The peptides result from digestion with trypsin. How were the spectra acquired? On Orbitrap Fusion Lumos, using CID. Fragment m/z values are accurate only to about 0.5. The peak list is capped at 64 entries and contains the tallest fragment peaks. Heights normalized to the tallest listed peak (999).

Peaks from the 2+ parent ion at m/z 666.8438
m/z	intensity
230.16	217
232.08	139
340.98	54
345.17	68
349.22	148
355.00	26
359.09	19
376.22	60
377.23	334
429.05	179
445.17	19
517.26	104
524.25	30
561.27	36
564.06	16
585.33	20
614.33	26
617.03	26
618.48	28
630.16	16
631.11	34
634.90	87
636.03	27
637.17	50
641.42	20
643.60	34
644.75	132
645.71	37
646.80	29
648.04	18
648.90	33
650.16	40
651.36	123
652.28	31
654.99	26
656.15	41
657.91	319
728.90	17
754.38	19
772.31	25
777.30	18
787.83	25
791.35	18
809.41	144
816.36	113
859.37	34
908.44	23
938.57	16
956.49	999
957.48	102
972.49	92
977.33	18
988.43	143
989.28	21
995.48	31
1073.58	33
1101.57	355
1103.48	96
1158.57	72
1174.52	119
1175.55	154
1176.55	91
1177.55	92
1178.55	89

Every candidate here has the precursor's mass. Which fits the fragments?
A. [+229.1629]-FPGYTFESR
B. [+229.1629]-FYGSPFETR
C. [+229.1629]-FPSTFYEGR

C fits best. Matches among the b and y ions: 4 for A, 4 for B and 11 for C.

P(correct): 99%
Identified fragments: 232.08 is y2, 349.22 is a1, 377.23 is b1, 524.25 is y4, 561.27 is b3, 657.91 is p-H2O^2, 754.38 is y6-H2O, 772.31 is y6, 809.41 is b5, 859.37 is y7, 956.49 is y8, 957.48 is y8 iso1, 972.49 is b6, 1073.58 is a7, 1101.57 is b7, 1158.57 is b8